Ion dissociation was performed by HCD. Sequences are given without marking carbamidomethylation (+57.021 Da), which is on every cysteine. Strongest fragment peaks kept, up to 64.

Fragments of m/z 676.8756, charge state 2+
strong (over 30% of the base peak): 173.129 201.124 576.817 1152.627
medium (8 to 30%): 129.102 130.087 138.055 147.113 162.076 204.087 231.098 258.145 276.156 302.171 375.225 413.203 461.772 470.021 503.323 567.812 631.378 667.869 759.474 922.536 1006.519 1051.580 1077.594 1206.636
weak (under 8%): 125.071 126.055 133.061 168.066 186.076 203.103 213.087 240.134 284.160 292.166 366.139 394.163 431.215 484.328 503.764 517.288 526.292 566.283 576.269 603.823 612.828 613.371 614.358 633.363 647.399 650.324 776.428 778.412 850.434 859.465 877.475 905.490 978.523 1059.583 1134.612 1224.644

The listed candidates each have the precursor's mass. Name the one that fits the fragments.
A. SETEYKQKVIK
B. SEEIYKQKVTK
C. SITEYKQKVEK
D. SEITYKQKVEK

C (SITEYKQKVEK). b and y ions matched to peaks: 4 for A, 6 for B, 21 for C and 15 for D.

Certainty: 99%
Marked peaks:
ion	m/z
a2	173.129
y9(2+)	576.817
y9	1152.627
b2	201.124
y7	922.536
y1-18	129.102
precursor-18(2+)	667.869
y6	759.474
y2-18	258.145
y2	276.156
y1	147.113
y8	1051.580
y5	631.378
int(TE)	231.098
b3	302.171
y9-18(2+)	567.812
b4-18	413.203
y7(2+)	461.772
b9	1077.594
y1-17	130.087
b10	1206.636
y3	375.225
y4	503.323
b4	431.215
b7	850.434
b3-18	284.160
y5-18	613.371
y10(2+)	633.363
int(YK)	292.166
b9-18	1059.583
int(TE-28)	203.103
y8-18(2+)	517.288
y8(2+)	526.292
b8	978.523
b10(2+)	603.823
y5-17	614.358
y9-18	1134.612
int(KQKV)	484.328
int(TE-18)	213.087
int(TEY)	394.163
b5-18	576.269